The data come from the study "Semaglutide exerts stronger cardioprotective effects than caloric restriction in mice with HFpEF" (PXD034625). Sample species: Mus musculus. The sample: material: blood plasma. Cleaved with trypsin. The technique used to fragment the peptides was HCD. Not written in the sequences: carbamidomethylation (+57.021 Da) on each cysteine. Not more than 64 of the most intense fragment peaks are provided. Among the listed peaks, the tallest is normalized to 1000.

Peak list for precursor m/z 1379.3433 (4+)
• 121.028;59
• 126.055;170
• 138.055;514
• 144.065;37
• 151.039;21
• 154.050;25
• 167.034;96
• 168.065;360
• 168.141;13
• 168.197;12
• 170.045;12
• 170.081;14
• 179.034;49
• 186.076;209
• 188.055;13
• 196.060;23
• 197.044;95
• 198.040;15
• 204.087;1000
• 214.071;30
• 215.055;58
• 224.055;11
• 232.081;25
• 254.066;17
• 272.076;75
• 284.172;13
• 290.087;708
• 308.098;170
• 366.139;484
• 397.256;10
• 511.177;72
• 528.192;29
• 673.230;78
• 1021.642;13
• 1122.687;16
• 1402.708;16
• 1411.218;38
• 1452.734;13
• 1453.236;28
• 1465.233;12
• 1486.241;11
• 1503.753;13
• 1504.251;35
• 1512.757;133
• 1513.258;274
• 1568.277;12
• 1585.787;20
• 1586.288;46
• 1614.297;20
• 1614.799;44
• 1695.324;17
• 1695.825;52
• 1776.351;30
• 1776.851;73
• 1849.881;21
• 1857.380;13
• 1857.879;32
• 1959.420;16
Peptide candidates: no peptide assigned
Measured neutral mass: 5513.344 Da